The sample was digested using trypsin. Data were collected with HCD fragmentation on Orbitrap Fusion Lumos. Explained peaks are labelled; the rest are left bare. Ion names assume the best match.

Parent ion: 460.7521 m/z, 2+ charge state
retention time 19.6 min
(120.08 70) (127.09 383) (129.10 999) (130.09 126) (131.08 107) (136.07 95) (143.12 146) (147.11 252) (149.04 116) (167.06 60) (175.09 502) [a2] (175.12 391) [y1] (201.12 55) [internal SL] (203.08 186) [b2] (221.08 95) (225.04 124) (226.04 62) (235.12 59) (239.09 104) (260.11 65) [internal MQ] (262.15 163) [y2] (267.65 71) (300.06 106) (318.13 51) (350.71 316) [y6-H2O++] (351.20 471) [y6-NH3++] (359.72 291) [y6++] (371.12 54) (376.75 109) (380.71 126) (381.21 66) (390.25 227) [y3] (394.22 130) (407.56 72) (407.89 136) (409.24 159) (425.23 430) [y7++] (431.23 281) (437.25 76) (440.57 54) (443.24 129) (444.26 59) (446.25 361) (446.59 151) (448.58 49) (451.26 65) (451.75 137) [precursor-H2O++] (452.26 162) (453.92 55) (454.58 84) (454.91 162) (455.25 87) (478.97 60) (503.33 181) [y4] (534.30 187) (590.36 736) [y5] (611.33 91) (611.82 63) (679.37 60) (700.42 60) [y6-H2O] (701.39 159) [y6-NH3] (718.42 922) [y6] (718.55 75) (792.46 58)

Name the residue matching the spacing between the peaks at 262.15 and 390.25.
Delta = 128.10; match: lysine (K) (residue mass 128.09).

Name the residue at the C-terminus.
Arginine, R.

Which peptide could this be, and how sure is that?
AMQSLKSR (0.99)

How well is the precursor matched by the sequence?
With a calculated m/z of 460.7527, the error comes to -1.4 ppm.

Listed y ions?
y1, y2, y3, y4, y5, y6 and y7.